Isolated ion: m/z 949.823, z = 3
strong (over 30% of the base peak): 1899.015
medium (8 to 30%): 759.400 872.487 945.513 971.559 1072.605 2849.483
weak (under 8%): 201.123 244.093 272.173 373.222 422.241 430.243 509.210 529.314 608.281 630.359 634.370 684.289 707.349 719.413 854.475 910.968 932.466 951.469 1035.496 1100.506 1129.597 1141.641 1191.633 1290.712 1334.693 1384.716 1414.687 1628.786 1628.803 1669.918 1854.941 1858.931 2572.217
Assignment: LGNLVHPDVPVGGEEDFTVLETVGTPR
Conf.: 99%
Modifications: none | Formula: C126H199N33O42 | Share of listed intensity explained: 39% | Cleavages seen: 15 of 26 | Source protein: Serine--tRNA ligase (serS, A0ABY3Z2B6) | Location: 89-115 | Taxon: Streptomyces rimosus | Neutral mass: 2846.447 Da | Stretches of unproven order: L1-H6, P7-V9, P10-V11, G12-E14, P26-R27
Peaks accounted for:
872.49,y8
759.40,y7
945.51,b9
1072.61,y10
971.56,y9
630.36,y6
430.24,y4
634.37,b6
1141.64,b11
272.17,y2
1334.69,y12
1628.79,b16
373.22,y3
529.31,y5
244.09,internal-GGE
854.48,y8-H2O
1384.72,b14

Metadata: Sample: Streptomyces rimosus subsp. rimosus. Experimental condition: material: cells. Protein digestion was performed with trypsin. MS used: Q Exactive HF. Processing: isotope clusters collapsed and converted to charge 1; other peaks left as measured.